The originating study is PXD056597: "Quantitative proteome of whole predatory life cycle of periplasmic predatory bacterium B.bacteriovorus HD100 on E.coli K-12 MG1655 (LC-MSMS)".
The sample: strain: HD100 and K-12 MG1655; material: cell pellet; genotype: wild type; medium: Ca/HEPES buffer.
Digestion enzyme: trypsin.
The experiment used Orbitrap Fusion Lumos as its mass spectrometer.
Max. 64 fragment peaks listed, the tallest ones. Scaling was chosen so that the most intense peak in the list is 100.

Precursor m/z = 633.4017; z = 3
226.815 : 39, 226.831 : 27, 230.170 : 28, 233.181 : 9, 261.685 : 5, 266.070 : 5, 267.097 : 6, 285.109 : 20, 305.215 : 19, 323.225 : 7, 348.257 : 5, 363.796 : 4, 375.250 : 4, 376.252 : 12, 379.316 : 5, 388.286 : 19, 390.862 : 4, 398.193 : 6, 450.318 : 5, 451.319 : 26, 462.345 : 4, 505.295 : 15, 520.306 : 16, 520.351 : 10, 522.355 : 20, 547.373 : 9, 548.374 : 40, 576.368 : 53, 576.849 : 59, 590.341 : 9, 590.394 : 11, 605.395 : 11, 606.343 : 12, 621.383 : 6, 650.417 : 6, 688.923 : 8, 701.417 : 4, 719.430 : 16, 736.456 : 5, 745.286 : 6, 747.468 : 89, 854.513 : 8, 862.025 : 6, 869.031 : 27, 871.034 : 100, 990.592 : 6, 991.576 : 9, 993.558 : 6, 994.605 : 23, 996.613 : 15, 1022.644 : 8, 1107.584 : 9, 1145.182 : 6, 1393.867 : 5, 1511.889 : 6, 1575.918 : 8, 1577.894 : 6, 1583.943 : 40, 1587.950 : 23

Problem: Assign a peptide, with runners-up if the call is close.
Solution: [+304.2071]-AETLK[+304.2071]PQAK[+304.2071], 99%

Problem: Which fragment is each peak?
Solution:
451.319,y1
522.355,y2
261.685,y2^2
650.417,y3
747.468,y4
590.394,y5^2
376.252,b1
505.295,b2
606.343,b3
719.430,b4
576.368,b5^2
688.923,b7^2
701.417,b4-H2O
348.257,a1
305.215,cleaved tag